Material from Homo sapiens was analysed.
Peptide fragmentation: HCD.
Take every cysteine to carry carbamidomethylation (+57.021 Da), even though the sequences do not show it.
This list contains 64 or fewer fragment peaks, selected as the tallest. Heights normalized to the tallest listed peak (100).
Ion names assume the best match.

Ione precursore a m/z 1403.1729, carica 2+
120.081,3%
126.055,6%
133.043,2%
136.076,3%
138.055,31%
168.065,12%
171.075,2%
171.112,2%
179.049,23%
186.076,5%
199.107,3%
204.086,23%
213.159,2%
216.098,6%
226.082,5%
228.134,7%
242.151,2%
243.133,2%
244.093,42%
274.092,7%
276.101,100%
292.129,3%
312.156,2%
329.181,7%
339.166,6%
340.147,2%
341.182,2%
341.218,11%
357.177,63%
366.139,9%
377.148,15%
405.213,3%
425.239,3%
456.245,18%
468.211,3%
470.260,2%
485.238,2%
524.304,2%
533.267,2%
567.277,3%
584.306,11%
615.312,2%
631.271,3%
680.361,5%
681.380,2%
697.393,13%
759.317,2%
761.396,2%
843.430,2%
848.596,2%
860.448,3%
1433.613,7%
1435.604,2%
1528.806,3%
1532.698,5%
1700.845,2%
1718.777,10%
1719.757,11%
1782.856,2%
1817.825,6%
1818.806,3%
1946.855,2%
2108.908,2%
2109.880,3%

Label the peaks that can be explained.
| m/z | ion |
|---|---|
| 179.049 | y1 |
| 276.101 | y2 |
| 377.148 | y3 |
| 1433.613 | y11 |
| 1532.698 | y12 |
| 1718.777 | y14 |
| 1817.825 | y15 |
| 244.093 | b2 |
| 357.177 | b3 |
| 456.245 | b4 |
| 584.306 | b5 |
| 697.393 | b6 |
| 860.448 | b7 |
| 1528.806 | b13 |
| 226.082 | b2-H2O |
| 339.166 | b3-H2O |
| 340.147 | b3-NH3 |
| 567.277 | b5-NH3 |
| 680.361 | b6-NH3 |
| 843.430 | b7-NH3 |
| 216.098 | a2 |
| 329.181 | a3 |
| 171.112 | internal-GL |
| 199.107 | internal-TP |
| 213.159 | internal-LV |
| 228.134 | internal-VQ |
| 242.151 | internal-QL |
| 243.133 | internal-EL |
| 292.129 | internal-YQ |
| 341.218 | internal-LVQ |
| 405.213 | internal-QLY |
| 470.260 | internal-ELVQ |
| 120.081 | imm. F |
| 133.043 | imm. C(cam) |
| 136.076 | imm. Y |

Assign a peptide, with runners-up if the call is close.
NELVQLYQVGEVRPFYYGLCTPC (0.99)

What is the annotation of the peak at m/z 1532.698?
m/z: 1532.698 | Ion: y12 | Description: the last 12 residues (VRPFYYGLCTPC), charge 1+

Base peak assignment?
The ion at m/z 276.101 is y2, corresponding to the last 2 residues (PC), charge 1+.

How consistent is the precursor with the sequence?
The calculated m/z equals 1403.1724; accordingly, the error equals +0.4 ppm.